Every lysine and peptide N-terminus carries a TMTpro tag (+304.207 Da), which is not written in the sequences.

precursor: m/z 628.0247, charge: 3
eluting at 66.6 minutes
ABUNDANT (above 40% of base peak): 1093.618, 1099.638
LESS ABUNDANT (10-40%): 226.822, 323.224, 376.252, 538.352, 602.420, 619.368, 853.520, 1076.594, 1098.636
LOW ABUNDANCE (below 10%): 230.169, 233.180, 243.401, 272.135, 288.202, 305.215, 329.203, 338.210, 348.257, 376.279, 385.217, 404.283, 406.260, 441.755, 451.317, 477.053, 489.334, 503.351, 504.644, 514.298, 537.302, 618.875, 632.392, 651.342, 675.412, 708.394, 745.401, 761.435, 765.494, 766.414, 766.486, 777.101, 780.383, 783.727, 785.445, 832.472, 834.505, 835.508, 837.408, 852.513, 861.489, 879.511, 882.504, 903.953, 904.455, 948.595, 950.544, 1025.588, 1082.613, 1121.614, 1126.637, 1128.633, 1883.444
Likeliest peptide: VVEEAPAPGITPELR
Probability: 90%
Not ruled out: none
Modified residues: only the fixed ones
Elemental formula: C78[13C]7H141N19[15N]2O26
Explained intensity: 9%
Order not shown by the fragments: P6-A7, G9-T11, P12-E13, L14-R15
Peak assignments: {"y(8)": 882.504, "b(5)": 832.472, "y(7)": 785.445, "b(4)": 761.435, "tag ion": 305.215, "y(8)++": 441.755, "b(3)": 632.392, "y(4)": 514.298, "b(2)": 503.351, "b(1)": 404.283, "y(2)": 288.202}

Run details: Digestion protease: trypsin. Instrument = Orbitrap Fusion Lumos.